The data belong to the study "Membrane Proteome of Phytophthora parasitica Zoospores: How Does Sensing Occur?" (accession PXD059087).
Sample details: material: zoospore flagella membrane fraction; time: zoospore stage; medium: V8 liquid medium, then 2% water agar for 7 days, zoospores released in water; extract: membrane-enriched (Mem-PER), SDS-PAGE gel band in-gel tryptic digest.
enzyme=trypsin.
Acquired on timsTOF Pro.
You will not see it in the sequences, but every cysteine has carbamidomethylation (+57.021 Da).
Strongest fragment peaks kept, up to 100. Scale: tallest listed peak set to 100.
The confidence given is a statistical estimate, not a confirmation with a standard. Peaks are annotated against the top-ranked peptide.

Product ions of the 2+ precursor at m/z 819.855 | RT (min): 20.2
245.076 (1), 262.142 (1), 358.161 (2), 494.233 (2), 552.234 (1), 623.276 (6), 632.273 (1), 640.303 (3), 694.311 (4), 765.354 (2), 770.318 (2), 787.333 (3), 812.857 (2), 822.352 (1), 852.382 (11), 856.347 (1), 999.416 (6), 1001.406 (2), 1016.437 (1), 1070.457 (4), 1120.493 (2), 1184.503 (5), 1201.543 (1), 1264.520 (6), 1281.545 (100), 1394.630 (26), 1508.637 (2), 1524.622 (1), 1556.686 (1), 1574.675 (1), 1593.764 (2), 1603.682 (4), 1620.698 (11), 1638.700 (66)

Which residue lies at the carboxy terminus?
Lysine [K].

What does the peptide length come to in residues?
15 residues in total.

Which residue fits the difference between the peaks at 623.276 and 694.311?
Here the gap is 71.035, a match for alanine (A) with its residue mass of 71.037.

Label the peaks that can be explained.
262.14 y_2 +DK, 494.23 y_4 +MT, 623.28 y_5 +E, 694.31 y_6 +A, 765.35 y_7 +A, 852.38 y_8 +S, 999.42 y_9 +M[Oxidation], 1070.46 y_10 +A, 1184.50 y_11 +N, 1281.55 y_12 +P, 1394.63 y_13 +L, 245.08 b_2 +Q[Deamidated]D, 358.16 b_3 +L, 640.30 b_6 +PNA, 787.33 b_7 +M[Oxidation], 1016.44 b_10 +SAA, 1120.49 y_11-CH4SO, 1264.52 y_12-NH3, 632.27 y_12-H2O^2, 552.23 b_5-NH3, 770.32 b_7-NH3, 856.35 b_8-H2O, 1638.70 prec

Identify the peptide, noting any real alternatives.
Q[Deamidated]DLPNAM[Oxidation]SAAEMTDK
Match probability: 0.90
Could also be: none

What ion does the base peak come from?
The ion y_12 gives the peak at m/z 1281.545; it corresponds to the last 12 residues (PNAMSAAEMTDK), charge 1+.